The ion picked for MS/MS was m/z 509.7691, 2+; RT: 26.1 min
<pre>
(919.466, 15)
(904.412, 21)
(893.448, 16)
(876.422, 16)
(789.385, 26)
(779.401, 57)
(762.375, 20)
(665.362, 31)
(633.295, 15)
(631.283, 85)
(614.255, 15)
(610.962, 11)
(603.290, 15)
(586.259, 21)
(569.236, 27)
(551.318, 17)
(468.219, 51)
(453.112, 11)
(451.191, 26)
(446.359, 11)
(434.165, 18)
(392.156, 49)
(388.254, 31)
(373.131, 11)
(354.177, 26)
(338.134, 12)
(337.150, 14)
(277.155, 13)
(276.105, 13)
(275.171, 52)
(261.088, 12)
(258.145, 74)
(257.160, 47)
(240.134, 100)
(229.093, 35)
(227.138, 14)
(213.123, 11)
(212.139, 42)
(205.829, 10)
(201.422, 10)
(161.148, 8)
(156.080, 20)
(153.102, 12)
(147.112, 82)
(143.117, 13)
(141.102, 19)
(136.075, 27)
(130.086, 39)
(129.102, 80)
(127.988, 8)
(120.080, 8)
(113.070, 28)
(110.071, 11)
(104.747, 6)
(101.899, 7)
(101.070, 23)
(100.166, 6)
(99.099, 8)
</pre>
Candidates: {"[+26.0157]-VNNNYIQK": "90%"}
Mods: an acetaldehyde adduct on the N-terminus; Mass error: -0.7 ppm; Matched intensity: 72%; Bond coverage: 7 of 7; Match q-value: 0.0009; Protein match: Uncharacterized protein (Fjoh_2614, A5FGM9); Protein positions: 34-41
Assigned peaks:
y1	147.112
y2	275.171
y3	388.254
y4	551.318
y5	665.362
y6	779.401
y7	893.448
b2	240.134
b3	354.177
b4	468.219
b5	631.283
y1-H2O	129.102
y1-NH3	130.086
y2-H2O	257.160
y2-NH3	258.145
y6-NH3	762.375
y7-NH3	876.422
b3-NH3	337.150
b4-NH3	451.191
b5-NH3	614.255
a2	212.139
a5	603.290
internal NN	229.093
internal YI	277.155
internal NNY	392.156
imm Q	101.070
imm Y	136.075

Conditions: The sample material stems from Flavobacterium johnsoniae UW101. Conditions of this sample: strain: UW101; extract: SDS-PAGE gel bands, trypsin digest. Cleaved with trypsin. MS used: Orbitrap Fusion Lumos.